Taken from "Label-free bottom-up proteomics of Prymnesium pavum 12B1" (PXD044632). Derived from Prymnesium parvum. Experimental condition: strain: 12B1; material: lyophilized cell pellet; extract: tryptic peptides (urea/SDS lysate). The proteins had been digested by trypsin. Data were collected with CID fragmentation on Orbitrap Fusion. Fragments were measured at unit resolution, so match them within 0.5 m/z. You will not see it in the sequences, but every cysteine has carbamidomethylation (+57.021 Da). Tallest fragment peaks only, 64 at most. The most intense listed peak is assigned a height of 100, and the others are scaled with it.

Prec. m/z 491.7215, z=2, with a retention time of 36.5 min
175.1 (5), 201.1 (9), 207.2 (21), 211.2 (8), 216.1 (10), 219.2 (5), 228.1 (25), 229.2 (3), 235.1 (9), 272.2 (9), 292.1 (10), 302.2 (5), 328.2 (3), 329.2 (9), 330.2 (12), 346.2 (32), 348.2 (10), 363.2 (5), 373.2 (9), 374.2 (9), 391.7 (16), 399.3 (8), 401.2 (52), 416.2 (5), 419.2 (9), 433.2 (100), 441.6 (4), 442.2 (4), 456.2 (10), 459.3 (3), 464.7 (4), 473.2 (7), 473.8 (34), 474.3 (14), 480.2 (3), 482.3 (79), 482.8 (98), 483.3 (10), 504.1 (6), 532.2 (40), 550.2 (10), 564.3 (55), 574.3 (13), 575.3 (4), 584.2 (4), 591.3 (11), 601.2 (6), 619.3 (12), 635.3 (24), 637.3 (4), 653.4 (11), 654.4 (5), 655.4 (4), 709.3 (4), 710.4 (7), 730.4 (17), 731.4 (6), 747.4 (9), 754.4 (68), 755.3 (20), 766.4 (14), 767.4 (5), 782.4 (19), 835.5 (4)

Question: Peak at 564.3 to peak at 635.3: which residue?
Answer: The two peaks differ by 71.0; this matches alanine (A), residue mass 71.0.

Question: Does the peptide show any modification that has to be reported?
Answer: No, nothing to report.

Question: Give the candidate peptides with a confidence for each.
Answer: {"EAFAMSGNR": "confident"}

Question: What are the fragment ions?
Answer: y1 175.1, b2 201.1, y2-NH3 272.2, y3-H2O 328.2, y3-NH3 329.2, b3-H2O 330.2, y3 346.2, b3 348.2, y7^2+ 391.7, b4-H2O 401.2, y4-NH3 416.2, b4 419.2, y4 433.2, parent-H2O^2+ 482.8, b5-H2O 532.2, b5 550.2, y5 564.3, b6-H2O 619.3, y6 635.3, b6 637.3, y7 782.4, y8-H2O 835.5

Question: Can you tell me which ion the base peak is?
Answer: The m/z 433.2 peak is y4, meaning the last 4 residues (SGNR), charge 1+.